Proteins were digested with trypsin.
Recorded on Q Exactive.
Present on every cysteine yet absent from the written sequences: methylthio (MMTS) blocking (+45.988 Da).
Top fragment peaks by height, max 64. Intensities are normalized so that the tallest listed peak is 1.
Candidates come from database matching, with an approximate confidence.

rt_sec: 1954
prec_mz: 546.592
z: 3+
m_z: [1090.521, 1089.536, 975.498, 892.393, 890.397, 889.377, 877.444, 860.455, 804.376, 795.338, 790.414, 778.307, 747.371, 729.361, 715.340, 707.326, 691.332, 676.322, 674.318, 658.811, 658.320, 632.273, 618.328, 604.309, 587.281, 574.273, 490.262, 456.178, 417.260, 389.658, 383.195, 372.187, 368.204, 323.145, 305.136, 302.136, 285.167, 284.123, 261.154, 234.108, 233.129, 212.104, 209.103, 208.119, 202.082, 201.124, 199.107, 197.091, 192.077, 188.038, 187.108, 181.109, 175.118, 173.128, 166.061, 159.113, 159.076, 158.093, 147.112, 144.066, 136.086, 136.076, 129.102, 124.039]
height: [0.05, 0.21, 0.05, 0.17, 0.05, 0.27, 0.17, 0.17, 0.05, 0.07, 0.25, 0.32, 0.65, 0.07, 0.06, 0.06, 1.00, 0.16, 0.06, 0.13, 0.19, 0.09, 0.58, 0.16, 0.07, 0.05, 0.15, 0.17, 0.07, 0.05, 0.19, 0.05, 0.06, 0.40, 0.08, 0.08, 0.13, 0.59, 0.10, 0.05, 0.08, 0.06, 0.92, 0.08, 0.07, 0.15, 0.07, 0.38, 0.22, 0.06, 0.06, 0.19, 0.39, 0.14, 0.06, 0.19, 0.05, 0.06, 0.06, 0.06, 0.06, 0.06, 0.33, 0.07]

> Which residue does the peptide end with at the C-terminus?
R, arginine.

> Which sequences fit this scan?
AHNPENDLESNNKR, 99%

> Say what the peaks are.
y1 175.118
y3 417.260
y5 618.328
y6 747.371
y7 860.455
y9 1089.536
y11 2+ 658.320
y12 2+ 715.340
b2 209.103
b3 323.145
b7 778.307
b7 2+ 389.658
y1-NH3 158.093
y6-H2O 729.361
b3-H2O 305.136
a2 181.109

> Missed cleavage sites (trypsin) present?
1 skipped, after K13.

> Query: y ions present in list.
y1, y3, y5, y6, y7, y9, y11 and y12.